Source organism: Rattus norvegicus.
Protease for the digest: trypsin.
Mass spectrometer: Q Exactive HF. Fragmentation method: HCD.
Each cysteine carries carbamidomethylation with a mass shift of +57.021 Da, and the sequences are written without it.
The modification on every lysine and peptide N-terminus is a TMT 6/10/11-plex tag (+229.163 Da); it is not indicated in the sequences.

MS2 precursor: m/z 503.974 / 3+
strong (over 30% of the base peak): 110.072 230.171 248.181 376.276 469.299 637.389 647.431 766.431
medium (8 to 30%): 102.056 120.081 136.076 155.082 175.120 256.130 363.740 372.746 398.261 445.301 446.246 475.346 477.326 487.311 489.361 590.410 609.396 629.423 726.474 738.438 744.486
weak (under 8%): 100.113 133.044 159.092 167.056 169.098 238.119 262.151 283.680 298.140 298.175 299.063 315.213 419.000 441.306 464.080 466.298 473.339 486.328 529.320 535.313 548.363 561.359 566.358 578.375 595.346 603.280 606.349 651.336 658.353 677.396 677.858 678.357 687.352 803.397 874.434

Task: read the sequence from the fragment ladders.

The precursor m/z of 503.974 at charge 3+ translates to a neutral mass of 1508.900 Da.

y series, C-terminal end first, starting from the mass of water plus a proton (19.018):
y1 376.276: +357.258 = K(+229.16)
y2 489.361: +113.085 = L/I
y3 590.410: +101.049 = T
y4 647.431: +57.021 = G
y5 744.486: +97.055 = P
Difference between MH+ and the last y ion: 765.42 = residues left unassigned

Stepping through the b ions from the N-terminus, beginning from a proton (1.007):
b2 398.261: +397.254 = a gap consistent with A + P, after taking off the terminal +229.16
b3 469.299: +71.038 = A
b5 637.389: +168.090 = a gap consistent with A + P
b6 766.431: +129.042 = E

That gives [gap 397.254]A[gap 168.090]EPGTLK; these steps do not settle the rest. L stands for leucine or isoleucine, which have the same mass.

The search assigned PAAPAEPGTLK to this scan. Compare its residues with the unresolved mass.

397.254 = (tmt)-PA (calculated 397.253)
168.090 = PA (calculated 168.090)
The whole peptide comes to 1508.897 Da, against 1508.900 measured.

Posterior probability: 0.99
Peak labels:
  102.056 imm. E
  155.082 internal-PG
  169.098 internal-AP
  230.171 tag ion
  238.119 internal-PGT-H2O
  256.130 internal-PGT
  298.140 internal-PAE
  315.213 y4-H2O++
  363.740 y5-H2O++
  372.746 y5++
  376.276 y1
  398.261 b2
  441.306 a3
  469.299 b3
  489.361 y2
  590.410 y3
  609.396 a5
  629.423 y4-H2O
  637.389 b5
  647.431 y4
  726.474 y5-H2O
  738.438 a6
  744.486 y5
  766.431 b6